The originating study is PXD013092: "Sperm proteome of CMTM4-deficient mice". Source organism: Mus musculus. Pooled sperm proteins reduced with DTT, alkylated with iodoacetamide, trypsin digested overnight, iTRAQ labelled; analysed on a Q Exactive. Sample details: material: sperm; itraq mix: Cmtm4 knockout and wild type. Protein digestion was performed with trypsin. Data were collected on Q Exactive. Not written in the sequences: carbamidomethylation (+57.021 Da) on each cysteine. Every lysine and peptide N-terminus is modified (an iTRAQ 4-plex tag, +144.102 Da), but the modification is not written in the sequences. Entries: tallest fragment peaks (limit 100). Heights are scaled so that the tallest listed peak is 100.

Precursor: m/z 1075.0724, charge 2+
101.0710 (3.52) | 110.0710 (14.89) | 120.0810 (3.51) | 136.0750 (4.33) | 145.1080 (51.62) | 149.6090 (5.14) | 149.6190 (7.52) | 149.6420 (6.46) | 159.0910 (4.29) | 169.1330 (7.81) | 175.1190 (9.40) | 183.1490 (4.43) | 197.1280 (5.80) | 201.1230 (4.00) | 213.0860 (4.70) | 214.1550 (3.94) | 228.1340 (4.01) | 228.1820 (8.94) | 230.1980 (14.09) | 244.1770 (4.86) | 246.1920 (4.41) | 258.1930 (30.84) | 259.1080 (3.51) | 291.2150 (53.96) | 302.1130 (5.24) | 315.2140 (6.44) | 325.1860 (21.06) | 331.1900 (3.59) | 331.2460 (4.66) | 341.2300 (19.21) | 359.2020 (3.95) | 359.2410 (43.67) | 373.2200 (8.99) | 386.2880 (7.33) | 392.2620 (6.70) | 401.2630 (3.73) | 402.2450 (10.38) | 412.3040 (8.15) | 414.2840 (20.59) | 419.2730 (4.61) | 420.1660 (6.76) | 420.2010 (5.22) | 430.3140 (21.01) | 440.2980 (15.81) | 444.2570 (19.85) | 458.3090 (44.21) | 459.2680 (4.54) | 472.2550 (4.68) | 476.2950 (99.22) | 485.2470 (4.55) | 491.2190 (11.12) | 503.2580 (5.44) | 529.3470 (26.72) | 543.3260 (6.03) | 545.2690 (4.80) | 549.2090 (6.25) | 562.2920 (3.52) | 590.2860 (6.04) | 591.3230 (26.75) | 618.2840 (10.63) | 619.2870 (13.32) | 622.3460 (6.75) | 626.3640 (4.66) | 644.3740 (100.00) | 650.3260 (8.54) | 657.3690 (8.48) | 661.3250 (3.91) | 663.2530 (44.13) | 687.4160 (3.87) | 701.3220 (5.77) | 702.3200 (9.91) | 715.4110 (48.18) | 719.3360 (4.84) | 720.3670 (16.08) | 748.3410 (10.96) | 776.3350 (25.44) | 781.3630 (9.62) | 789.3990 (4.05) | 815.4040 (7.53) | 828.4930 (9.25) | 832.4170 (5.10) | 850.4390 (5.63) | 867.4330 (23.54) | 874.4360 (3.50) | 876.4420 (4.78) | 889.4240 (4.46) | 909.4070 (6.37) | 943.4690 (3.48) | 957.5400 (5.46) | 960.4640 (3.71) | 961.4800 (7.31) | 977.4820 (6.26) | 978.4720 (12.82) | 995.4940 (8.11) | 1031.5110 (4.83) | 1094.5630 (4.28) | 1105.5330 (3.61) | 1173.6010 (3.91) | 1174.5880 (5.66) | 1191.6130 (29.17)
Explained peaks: 101.0710 is imm Q, 120.0810 is imm F, 145.1080 is tag ion, 169.1330 is int. PV-CO, 197.1280 is int. PV, 201.1230 is int. TV, 228.1340 is int. VQ, 230.1980 is a1, 258.1930 is b1, 291.2150 is y1, 325.1860 is int. PVQ, 331.2460 is a2, 341.2300 is b2-H2O, 359.2410 is b2, 401.2630 is y2-H2O, 402.2450 is y2-NH3, 419.2730 is y2, 430.3140 is a3, 440.2980 is b3-H2O, 458.3090 is b3, 459.2680 is y3-NH3, 472.2550 is int. PVQF, 476.2950 is y3, 529.3470 is b4, 591.3230 is y4, 626.3640 is b5-H2O, 644.3740 is b5, 687.4160 is a6, 715.4110 is b6, 720.3670 is y5, 828.4930 is b7, 867.4330 is y6, 957.5400 is b8, 977.4820 is y7-H2O, 978.4720 is y7-NH3, 995.4940 is y7, 1094.5630 is y8, 1173.6010 is y9-H2O, 1174.5880 is y9-NH3, 1191.6130 is y9
Peptide: LTVADALEPVQFEDGQK picked at isotope +1 [0.90]
Molecular formula: C90[13C]6H154N22[15N]2O31
Measured neutral mass: 2148.130 Da (M+1 peak)